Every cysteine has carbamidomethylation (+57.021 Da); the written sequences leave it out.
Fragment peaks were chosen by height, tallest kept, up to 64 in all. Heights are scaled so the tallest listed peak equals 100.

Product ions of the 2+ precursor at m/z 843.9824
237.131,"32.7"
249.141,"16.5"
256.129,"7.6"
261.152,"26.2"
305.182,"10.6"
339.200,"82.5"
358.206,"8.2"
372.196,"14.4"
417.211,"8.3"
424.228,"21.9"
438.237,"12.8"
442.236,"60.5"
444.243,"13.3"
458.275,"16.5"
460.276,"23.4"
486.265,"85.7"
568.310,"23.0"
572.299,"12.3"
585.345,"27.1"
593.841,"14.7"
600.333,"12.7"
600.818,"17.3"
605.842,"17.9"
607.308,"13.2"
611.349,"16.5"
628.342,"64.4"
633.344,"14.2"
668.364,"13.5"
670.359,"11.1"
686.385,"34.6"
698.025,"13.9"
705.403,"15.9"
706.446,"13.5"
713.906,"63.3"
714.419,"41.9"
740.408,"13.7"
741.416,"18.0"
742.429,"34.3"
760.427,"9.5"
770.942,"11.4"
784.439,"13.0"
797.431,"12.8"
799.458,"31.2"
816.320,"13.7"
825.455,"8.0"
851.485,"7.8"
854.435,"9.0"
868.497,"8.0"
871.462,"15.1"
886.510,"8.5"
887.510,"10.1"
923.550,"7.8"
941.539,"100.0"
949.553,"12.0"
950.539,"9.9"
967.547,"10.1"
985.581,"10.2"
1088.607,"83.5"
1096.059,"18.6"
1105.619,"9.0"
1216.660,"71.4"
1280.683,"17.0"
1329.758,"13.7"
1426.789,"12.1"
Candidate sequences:
1. FIPLQFVTLSVHSAK	near certain
Monoisotopic mass: 1685.9505 Da; Precursor mass error: -0.1 ppm; Explained intensity: 47%; Cleavages seen: 10 of 14; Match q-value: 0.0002; Protein match: Golgi-associated RAB2 interactor protein 2 (Garin2, D3YV92); Taxon: Mus musculus; Precursor neutral mass: 1685.950 Da
Labelled peaks: y3 at 305.182, int. PLQ at 339.200, b3 at 358.206, y4-18 at 424.228, y4 at 442.236, y11-17^2 at 600.333, y6 at 628.342, int. PLQFVT at 686.385, y13-17^2 at 705.403, y13^2 at 713.906, y7 at 741.416, b14^2 at 770.942, y8-17 at 825.455, y9 at 941.539, y10 at 1088.607, y11 at 1216.660, y12 at 1329.758, y13 at 1426.789

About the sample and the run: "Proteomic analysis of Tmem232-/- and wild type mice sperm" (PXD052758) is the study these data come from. The sample analysed here came from Mus musculus. Conditions of this sample: material: sperm from caudal epididymis; time: 8 weeks old; multiplexed genotypes: Tmem232 knockout and wild type. The proteins were cleaved with trypsin. Data were collected on timsTOF Pro. The peak lists were processed by MaxQuant, which moves fragments of known charge to their 1+ m/z.